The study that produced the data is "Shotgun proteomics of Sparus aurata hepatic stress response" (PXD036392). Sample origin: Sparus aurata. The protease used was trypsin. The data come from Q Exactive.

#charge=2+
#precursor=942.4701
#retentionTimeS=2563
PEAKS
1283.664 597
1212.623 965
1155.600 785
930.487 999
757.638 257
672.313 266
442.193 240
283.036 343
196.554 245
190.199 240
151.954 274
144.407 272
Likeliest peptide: GVMGGQAAGPQPSGAETIQK [tentative, 60%]; alternatively none of these [tentative, 40%]
Peak labels: {"442.193": "internal-PSGAE", "672.313": "b8", "930.487": "y9", "1155.600": "y11", "1212.623": "y12", "1283.664": "y13"}